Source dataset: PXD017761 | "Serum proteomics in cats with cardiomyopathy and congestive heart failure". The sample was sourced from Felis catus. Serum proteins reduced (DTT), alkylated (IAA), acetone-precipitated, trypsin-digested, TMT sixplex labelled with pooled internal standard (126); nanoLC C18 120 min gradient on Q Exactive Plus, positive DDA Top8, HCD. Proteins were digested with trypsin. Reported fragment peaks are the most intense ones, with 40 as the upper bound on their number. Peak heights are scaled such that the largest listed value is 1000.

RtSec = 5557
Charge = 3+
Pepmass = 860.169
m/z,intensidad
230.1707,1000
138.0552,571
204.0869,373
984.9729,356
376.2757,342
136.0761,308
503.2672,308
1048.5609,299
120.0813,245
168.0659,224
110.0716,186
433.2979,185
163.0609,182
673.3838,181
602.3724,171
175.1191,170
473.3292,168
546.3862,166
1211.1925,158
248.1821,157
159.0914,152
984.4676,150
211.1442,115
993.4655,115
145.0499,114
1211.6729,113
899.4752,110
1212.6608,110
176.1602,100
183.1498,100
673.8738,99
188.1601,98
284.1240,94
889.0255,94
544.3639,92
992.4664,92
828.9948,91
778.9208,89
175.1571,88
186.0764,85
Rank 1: [+229.1629]-SADLWGEK[+229.1629]PNISYIIGK[+229.1629] (confidence 85%)
Chemical formula: C111[13C]12H195N24[15N]3O32
Monoisotopic mass: 2577.4775 Da
Cleavages seen: 7 of 16
Neutral mass: 2577.485 Da
Cleavage: one end was not made by the enzyme
Explained peaks:
cleaved tag 230.1707
y1 376.2757
imm(Y) 136.0761
b3 503.2672
y2 433.2979
b8(2+) 673.3838
y3 546.3862
imm(W) 159.0914
y12(2+) 889.0255
b10(2+) 778.9208